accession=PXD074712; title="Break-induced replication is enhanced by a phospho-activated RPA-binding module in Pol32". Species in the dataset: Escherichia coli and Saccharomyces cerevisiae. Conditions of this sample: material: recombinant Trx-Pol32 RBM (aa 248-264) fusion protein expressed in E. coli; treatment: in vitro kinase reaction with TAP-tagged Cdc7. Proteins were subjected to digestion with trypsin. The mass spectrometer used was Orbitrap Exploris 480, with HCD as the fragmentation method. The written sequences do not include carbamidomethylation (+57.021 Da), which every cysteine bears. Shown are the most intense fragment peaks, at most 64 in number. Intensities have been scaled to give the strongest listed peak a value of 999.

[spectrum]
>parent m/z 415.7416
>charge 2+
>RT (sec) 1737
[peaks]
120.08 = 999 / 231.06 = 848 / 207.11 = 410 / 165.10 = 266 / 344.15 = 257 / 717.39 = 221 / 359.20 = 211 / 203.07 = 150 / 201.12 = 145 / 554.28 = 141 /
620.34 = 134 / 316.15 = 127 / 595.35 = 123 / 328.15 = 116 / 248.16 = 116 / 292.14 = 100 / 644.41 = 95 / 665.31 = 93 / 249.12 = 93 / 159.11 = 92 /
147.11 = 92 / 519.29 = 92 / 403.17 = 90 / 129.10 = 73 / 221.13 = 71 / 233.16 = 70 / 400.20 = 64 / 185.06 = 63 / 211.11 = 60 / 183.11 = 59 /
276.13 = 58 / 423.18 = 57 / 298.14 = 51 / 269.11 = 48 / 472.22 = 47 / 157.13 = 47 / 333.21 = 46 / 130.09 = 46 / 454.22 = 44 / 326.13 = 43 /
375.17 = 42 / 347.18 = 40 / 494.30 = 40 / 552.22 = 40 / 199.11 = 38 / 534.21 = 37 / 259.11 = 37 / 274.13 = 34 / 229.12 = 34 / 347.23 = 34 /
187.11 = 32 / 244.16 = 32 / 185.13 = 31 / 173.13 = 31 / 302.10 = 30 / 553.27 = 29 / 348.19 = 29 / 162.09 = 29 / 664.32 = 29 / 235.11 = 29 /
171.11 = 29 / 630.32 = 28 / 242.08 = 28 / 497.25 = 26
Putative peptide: IPTWSVK - 0.90
Theoretical neutral mass: 829.4698 Da
Precursor error: -1.4 ppm
Bond coverage: 5 of 6
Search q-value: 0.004
Source protein: Lipopolysaccharide export system protein LptC (lptC, P0ADW1)
Protein positions: 91-97
Protein's organism: Escherichia coli
Precursor neutral mass: 829.469 Da
Order not shown by the fragments: S5-V6
Assignments: 129.10 is y1-H2O; 130.09 is y1-NH3; 147.11 is y1; 333.21 is y3; 359.20 is y6++; 519.29 is y4; 620.34 is y5; 717.39 is y6